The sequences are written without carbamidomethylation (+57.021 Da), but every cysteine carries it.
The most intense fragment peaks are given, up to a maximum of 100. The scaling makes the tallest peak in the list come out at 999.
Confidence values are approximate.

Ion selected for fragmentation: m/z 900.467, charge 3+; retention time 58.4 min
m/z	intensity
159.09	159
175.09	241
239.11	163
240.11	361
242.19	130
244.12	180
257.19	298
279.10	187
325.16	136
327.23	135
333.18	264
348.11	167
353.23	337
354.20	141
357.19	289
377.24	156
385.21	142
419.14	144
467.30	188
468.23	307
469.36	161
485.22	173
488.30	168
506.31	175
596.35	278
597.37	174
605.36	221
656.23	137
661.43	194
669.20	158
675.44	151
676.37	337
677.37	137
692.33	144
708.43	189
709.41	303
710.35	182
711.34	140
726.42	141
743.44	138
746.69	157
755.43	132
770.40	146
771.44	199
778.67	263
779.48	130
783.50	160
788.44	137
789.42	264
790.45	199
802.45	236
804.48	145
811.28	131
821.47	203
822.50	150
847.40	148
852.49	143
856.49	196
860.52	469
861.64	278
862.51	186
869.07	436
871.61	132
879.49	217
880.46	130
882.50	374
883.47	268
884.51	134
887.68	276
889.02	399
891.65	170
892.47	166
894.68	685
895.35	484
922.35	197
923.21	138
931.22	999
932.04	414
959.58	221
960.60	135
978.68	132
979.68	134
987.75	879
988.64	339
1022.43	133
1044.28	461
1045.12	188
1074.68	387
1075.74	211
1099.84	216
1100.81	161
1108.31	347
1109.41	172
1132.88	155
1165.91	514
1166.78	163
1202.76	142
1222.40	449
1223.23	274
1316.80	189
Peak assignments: 175.09 y1 +R | 377.24 y3 +AM | 506.31 y4 +E | 605.36 y5 +V | 676.37 y6 +A | 789.42 y7 +L | 860.52 y8 +A | 959.58 y9 +V | 1074.68 y10 +D | 1202.76 y11 +K | 1316.80 y12 +N | 887.68 y16++ | 931.22 y17++ +S | 987.75 y18++ +L | 1044.28 y19++ +L | 1108.31 y20++ +Q | 1165.91 y21++ +D | 1222.40 y22++ +L | 257.19 b2 +QQ | 485.22 b4 +LD | 726.42 b6 +QL | 692.33 b12++ | 488.30 y4-H2O | 239.11 b2-H2O | 240.11 b2-NH3 | 467.30 b4-H2O | 468.23 b4-NH3 | 596.35 b5-NH3 | 708.43 b6-H2O | 709.41 b6-NH3 | 821.47 b7-H2O | 894.68 prec-H2O+++ | 677.37 y6 isotope | 710.35 b6-NH3 isotope | 861.64 y8 isotope | 960.60 y9 isotope | 1075.74 y10 isotope
Top candidate: QQLDQLLSSNQQNKDVALAVEAMR (0.99)
Modified residues: none
Explained intensity: 48%
Backbone bonds with an ion: 18 of 23
Protein match: Uncharacterized protein (Tb11.02.0800, Q386I2)
Protein positions: 939-962
Species: Trypanosoma brucei
Precursor neutral mass: 2698.379 Da
Order not shown by the fragments: S9-Q12, A22-M23

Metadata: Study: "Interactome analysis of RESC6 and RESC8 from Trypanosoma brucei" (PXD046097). Organism(s): Trypanosoma brucei. Recorded for this sample: strain: procyclic form 29-13; material: mitochondrial extract; extract: streptavidin pulldown of biotinylated proteins; genotype: RESC6-TurboID, RESC14 RNAi. Proteolysis: trypsin. Fragmentation: HCD; instrument: Orbitrap Fusion Lumos. MS2 resolution: low (0.5 m/z tolerance).